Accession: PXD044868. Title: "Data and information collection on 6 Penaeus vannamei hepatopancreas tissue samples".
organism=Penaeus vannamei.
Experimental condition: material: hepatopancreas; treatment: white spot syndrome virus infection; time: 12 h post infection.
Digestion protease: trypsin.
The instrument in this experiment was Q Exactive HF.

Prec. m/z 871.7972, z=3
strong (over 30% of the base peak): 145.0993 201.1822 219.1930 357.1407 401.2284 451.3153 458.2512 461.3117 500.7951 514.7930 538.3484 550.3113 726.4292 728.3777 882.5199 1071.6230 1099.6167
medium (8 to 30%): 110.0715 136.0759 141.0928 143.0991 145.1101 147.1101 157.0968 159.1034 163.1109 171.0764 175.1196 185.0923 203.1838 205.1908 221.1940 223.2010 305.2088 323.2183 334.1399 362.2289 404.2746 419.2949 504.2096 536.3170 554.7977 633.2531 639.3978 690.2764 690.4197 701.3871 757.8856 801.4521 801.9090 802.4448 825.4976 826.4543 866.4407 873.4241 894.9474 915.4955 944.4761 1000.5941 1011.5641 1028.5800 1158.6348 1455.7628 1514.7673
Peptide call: (itraq8)-RPQDNLAPSGDFEGVSTSK(itraq8)
ID confidence: high
Chemical formula: C98[13C]14H181N31[15N]2O38; Precursor error: +1.6 ppm; Bonds covered: 13 of 18; Neutral mass: 2612.370 Da; Order taken from the database: P2-D4, P8-D11
Labelled peaks: 157.0968: GV internal, 185.0923: PS internal, 334.1399: FEG internal, 357.1407: PSGD internal, 401.2284: b4++, 451.3153: y1, 458.2512: b5++, 461.3117: b1, 504.2096: PSGDF internal, 514.7930: b6++, 538.3484: y2, 550.3113: b7++, 633.2531: PSGDFE internal, 639.3978: y3, 726.4292: y4, 728.3777: b11++, 757.8856: y12++, 801.4521: b4, 801.9090: b12++, 825.4976: y5, 866.4407: b13++, 882.5199: y6, 894.9474: b14++, 915.4955: b5, 944.4761: b15++, 1011.5641: y7, 1028.5800: b6, 1071.6230: a7, 1099.6167: b7, 1158.6348: y8, 1514.7673: y12